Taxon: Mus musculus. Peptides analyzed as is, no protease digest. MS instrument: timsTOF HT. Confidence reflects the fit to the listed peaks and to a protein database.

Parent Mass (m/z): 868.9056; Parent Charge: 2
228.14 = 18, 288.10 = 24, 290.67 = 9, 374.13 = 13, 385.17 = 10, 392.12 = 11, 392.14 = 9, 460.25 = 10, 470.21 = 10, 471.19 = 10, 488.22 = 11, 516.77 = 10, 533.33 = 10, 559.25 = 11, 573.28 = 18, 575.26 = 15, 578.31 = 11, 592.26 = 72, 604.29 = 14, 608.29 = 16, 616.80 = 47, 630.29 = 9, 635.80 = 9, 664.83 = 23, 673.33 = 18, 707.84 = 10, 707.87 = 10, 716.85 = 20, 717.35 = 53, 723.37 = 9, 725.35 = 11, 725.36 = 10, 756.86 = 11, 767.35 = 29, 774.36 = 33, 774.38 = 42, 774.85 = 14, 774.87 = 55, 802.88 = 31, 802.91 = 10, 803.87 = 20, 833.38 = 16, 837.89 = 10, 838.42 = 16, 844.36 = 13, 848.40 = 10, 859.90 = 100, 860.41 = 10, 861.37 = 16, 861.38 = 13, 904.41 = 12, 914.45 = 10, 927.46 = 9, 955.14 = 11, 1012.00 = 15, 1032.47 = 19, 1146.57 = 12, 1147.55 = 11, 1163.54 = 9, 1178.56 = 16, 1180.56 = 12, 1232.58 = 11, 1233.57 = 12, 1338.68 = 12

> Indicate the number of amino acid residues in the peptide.
16 residues long.

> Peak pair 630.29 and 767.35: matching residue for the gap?
Difference 137.06, in line with histidine (H) (residue mass 137.06).

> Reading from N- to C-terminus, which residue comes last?
It is asparagine (N).

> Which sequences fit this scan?
- (+42.01)-MNLSAAHHQISLSDGN [almost certain]

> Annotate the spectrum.
y4 = 392.14 | y6 +SL = 592.26 | y8 +QI = 833.38 | y11 +AHH = 1178.56 | y14++ +LSA = 725.36 | b2 +(+42.01)-MN = 288.10 | b4 +LS = 488.22 | b5 +A = 559.25 | b6 +A = 630.29 | b7 +H = 767.35 | b8 +H = 904.41 | b9 +Q = 1032.47 | b10++ +I = 573.28 | b11 +S = 1232.58 | b11++ = 616.80 | b12++ +L = 673.33 | b13++ +S = 716.85 | b14++ +D = 774.36 | b15++ +G = 802.88 | y4-H2O = 374.13 | b4-H2O = 470.21 | b4-NH3 = 471.19 | b11-NH3++ = 608.29 | b12-NH3++ = 664.83 | b13-H2O++ = 707.84 | prec-H2O++ = 859.90 | b14++ M+1 = 774.87

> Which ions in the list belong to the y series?
y4, y6, y8, y11 and y14.

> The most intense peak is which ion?
The ion observed at m/z 859.90 is prec-H2O++. It represents the whole peptide after loss of water.

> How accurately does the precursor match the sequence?
Error in ppm: +1.1 (calculated m/z 868.9047).

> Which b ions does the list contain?
b2, b4, b5, b6, b7, b8, b9, b10, b11, b12, b13, b14 and b15.